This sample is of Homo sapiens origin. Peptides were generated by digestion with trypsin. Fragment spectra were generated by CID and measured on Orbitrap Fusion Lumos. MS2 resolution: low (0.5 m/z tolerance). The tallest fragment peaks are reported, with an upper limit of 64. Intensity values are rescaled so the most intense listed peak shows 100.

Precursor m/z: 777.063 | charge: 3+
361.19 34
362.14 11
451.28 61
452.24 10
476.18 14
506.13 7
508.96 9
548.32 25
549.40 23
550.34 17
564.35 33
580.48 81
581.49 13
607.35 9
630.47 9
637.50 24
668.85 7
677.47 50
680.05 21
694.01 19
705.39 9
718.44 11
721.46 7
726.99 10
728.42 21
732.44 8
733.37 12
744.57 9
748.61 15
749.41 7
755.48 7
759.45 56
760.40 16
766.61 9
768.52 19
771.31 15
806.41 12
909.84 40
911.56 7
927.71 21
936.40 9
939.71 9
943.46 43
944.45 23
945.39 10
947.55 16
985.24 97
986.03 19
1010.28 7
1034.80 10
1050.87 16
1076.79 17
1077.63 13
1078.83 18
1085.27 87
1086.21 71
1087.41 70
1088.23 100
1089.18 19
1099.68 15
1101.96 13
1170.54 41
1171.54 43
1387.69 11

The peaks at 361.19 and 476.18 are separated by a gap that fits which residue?
The gap equals 114.99 and corresponds to aspartate (D), which has a residue mass of 115.03.

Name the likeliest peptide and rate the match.
(+304.21)-FSGYREDNIPQLEDVSR
Chance of being right: 99%
Close rivals: none found

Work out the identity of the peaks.
361.19 = y3, 362.14 = y3 iso1, 476.18 = y4, 580.48 = b7++, 637.50 = b8++, 694.01 = b9++, 718.44 = y6, 733.37 = b10-H2O++, 759.45 = b4, 760.40 = b4 iso1, 771.31 = precursor-H2O+++, 806.41 = b11++, 927.71 = b13++, 939.71 = y16++, 943.46 = y8, 944.45 = y8 iso1, 985.24 = b14++, 1034.80 = b15++, 1170.54 = y10

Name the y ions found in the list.
y3, y4, y6, y8, y10 and y16.